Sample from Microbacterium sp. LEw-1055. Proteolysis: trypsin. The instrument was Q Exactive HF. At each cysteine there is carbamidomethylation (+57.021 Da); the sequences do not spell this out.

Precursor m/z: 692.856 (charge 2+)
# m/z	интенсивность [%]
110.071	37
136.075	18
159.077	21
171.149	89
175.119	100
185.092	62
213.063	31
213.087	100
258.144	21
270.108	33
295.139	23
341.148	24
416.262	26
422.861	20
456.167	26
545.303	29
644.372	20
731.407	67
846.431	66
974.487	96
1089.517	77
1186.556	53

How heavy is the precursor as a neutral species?
1383.697 Da; that is (m/z − 1.00728) times 2.

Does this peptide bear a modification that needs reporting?
None.

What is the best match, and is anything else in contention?
VVPDGADSVEAAVR
Probability correct: 0.99

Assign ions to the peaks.
| m/z | ion |
|---|---|
| 171.149 | a2 |
| 175.119 | y1 |
| 185.092 | internal PD-CO |
| 213.087 | internal PD |
| 270.108 | internal PDG |
| 341.148 | internal PDGA |
| 416.262 | y4 |
| 545.303 | y5 |
| 644.372 | y6 |
| 731.407 | y7 |
| 846.431 | y8 |
| 974.487 | y10 |
| 1089.517 | y11 |

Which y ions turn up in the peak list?
y1, y4, y5, y6, y7, y8, y10 and y11.